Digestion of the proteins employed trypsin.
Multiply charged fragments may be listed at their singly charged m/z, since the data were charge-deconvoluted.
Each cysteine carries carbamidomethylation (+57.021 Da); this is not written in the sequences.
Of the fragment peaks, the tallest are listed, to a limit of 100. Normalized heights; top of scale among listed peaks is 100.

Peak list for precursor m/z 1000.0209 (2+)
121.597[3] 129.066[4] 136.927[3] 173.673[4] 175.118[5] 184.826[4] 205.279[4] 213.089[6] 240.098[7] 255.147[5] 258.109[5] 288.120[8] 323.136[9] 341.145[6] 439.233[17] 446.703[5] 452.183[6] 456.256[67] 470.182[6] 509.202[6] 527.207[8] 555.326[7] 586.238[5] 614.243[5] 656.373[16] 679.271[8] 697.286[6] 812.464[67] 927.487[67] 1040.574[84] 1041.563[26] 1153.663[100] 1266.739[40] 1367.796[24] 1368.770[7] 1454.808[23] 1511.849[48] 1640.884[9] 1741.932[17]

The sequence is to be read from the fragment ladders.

For the precursor at m/z 1000.0209 in charge state 2+, the neutral mass is 1998.027 Da.

From a start of water plus a proton (19.018), the y ions read from the C-terminal end:
y1 175.118: +156.100 = R
y 456.256: +281.138 = residues left unassigned
y 555.326: +99.070 = V
y 656.373: +101.047 = T
y 812.464: +156.091 = a gap that fits R, or G + V (order open)
y 927.487: +115.023 = D
y 1040.574: +113.087 = L/I
y 1153.663: +113.089 = L/I
y 1266.739: +113.076 = L/I
y 1367.796: +101.057 = T
y 1454.808: +87.012 = S
y 1511.849: +57.041 = G
y 1640.884: +129.035 = E
y 1741.932: +101.048 = T
Difference between MH+ and the last y ion: 257.10 = a gap that fits A + W, or C(+57.02) + P, or E + Q (order open)

Partial sequence: [257.10]TEGSTLLLD[156.091]TV[281.138]R. Leu and Ile weigh the same, so both are written L.

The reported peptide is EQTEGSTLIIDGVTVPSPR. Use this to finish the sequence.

257.10: EQ, 257.101 by calculation
156.091: GV, 156.090 by calculation
281.138: PSP, 281.138 by calculation
The whole peptide comes to 1998.027 Da, against 1998.027 measured.

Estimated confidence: secure
Fragment matches: 1153.663 = y11+, 1040.574 = y10+, 812.464 = y8+, 456.256 = y4+, 927.487 = y9+, 1511.849 = y15+, 1266.739 = y12+, 1367.796 = y13+, 1454.808 = y14+, 439.233 = y4-NH3+, 1741.932 = y17+, 656.373 = y6+, 1640.884 = y16+, 527.207 = b5-H2O+, 288.120 = TEG internal, 555.326 = y5+, 240.098 = b2-H2O+, 341.145 = b3-H2O+, 470.182 = b4-H2O+, 258.109 = b2+, 614.243 = b6-H2O+, 175.118 = y1+, 255.147 = y2-NH3+